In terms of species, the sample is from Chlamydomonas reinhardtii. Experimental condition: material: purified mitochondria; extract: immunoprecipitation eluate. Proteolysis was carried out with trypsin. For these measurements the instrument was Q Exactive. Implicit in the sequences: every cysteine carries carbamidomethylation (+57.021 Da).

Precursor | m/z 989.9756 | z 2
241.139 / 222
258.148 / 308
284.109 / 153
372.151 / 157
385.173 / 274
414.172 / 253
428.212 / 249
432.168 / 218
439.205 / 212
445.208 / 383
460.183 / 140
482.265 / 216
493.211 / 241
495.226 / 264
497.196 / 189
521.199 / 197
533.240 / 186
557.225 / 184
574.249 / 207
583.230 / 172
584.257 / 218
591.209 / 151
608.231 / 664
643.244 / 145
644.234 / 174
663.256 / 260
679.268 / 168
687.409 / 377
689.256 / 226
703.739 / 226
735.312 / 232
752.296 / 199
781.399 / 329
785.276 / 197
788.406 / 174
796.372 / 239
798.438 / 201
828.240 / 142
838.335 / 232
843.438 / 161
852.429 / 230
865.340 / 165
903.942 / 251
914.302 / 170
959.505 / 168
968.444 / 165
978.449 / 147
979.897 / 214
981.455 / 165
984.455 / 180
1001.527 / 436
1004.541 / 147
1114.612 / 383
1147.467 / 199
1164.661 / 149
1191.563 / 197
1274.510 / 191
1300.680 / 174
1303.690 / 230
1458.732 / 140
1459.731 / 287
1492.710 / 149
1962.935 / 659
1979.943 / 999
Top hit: SSSQMSAGELDAQLQAVEK - 90%
Chemical formula: C80H135N23O33S
Monoisotopic mass: 1977.9313 Da
Error: +2.7 ppm
Matched intensity: 30%
Bond coverage: 6 of 18
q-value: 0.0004
Neutral mass: 1977.937 Da
Ion assignments:
y2-H2O 258.15
b4-H2O 372.15
internal-LDAQ 428.21
a5 493.21
b5 521.20
b6-NH3 591.21
b6 608.23
b7 679.27
y6 687.41
y7-NH3 798.44
b9 865.34
parent-NH3++ 981.46
y9 1001.53
y10 1114.61
b12-NH3 1147.47
b13-H2O 1274.51
y12 1300.68
y14 1458.73